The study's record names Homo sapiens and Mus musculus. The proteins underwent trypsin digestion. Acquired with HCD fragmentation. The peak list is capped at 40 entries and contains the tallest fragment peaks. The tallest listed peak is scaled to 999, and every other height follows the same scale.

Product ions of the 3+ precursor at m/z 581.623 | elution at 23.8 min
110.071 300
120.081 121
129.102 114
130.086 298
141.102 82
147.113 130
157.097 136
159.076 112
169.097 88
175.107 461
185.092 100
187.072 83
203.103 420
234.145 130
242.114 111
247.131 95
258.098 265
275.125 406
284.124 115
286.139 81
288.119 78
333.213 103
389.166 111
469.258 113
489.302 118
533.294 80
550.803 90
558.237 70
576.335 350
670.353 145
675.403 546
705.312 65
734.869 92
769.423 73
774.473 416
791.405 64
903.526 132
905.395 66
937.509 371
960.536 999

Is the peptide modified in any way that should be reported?
No modification to report.

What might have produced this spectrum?
HHPADFTPAVHASLDK (prob. 0.99)

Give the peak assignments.
110.071 imm H
120.081 imm F
129.102 y(1)-18
130.086 y(1)-17
147.113 y(1)
247.131 a(2)
275.125 b(2)
284.124 internal-PAD
469.258 y(9)^2
533.294 y(5)
558.237 b(5)
670.353 y(6)
705.312 b(6)
734.869 y(14)^2
769.423 y(7)
937.509 y(9)
Looks chimeric with: TTGEVVSGVVSK [z=2] - b(2) 203.103, y(2) 234.145, y(3) 333.213, b(4) 389.166, y(5) 489.302, y(6) 576.335, y(7) 675.403, y(8) 774.473, y(10) 960.536